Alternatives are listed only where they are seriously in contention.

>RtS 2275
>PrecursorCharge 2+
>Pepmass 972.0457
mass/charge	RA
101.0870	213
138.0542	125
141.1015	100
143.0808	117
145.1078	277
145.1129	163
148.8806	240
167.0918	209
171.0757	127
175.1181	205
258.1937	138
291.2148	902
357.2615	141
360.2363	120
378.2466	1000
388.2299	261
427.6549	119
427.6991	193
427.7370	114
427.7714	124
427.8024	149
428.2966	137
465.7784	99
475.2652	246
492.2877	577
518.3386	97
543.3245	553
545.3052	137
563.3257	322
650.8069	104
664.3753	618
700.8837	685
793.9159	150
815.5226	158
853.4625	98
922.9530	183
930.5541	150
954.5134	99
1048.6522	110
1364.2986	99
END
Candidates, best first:
  (+144.10)-IVADK(+144.10)DYSVTANSK(+144.10) - high
PTMs: an iTRAQ 4-plex tag on the N-terminus, an iTRAQ 4-plex tag on K5 and an iTRAQ 4-plex tag on K14
Chemical formula: C77[13C]9H143N20[15N]3O27
Monoisotopic mass: 1942.0737 Da
Precursor error: +1.6 ppm
Cleavages seen: 11 of 13
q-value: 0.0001
Precursor neutral mass: 1942.077 Da
Fragment ions: 291.2148 = y1, 378.2466 = y2, 492.2877 = y3, 563.3257 = y4, 664.3753 = y5, 700.8837 = y10 2+, 793.9159 = y12 2+, 258.1937 = b1, 357.2615 = b2, 428.2966 = b3, 543.3245 = b4, 815.5226 = b5, 930.5541 = b6, 360.2363 = y2-H2O, 475.2652 = y3-NH3, 388.2299 = int(DK(+144.10)), 145.1078 = whole tag

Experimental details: The specimen is from Homo sapiens. The protein sample was treated with trypsin for digestion. Fragmentation: HCD; instrument: LTQ Orbitrap.